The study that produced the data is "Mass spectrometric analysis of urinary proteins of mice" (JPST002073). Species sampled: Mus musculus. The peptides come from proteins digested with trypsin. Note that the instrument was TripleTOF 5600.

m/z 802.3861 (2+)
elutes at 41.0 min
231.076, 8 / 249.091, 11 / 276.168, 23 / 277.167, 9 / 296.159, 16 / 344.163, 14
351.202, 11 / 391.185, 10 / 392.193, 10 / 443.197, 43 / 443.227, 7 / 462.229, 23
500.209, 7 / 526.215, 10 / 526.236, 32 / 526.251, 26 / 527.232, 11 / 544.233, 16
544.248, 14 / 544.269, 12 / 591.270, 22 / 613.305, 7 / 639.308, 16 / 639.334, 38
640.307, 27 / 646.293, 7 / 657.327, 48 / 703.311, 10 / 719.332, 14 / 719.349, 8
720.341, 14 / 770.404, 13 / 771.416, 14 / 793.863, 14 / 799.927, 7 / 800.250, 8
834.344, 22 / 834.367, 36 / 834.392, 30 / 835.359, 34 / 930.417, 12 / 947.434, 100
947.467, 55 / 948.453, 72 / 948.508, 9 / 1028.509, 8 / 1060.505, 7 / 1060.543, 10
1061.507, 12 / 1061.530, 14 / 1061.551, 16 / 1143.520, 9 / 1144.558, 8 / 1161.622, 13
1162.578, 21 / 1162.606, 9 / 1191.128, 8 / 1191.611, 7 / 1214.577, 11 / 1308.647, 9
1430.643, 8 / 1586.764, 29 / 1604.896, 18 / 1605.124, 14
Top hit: (-17.03)-QAIM(+15.99)TILDQEADTR
Probability correct: 99%
Other candidates: none
Modified residues: cyclisation to pyroglutamate on the N-terminus and oxidation on M4
Molecular formula: C66H110N18O26S
Explained intensity: 41%
Bonds covered: 9 of 13
From protein: Meprin A subunit alpha (Mep1a, P28825)
Location: 506-519
Taxon: Mus musculus
Stretches of unproven order: Q1-I3, A11-D12, T13-R14
Peak identities: 249.091 [int. M(+15.99)T], 276.168 [y2], 296.159 [b3], 443.197 [b4], 462.229 [y4], 526.236 [b5-H2O], 544.248 [b5], 591.270 [y5], 639.308 [b6-H2O], 640.307 [b6-NH3], 646.293 [y11-NH3^2], 657.327 [b6], 719.332 [y6], 770.404 [b7], 793.863 [p-NH3^2], 834.367 [y7], 930.417 [y8-NH3], 947.434 [y8], 1060.543 [y9], 1144.558 [y10-NH3]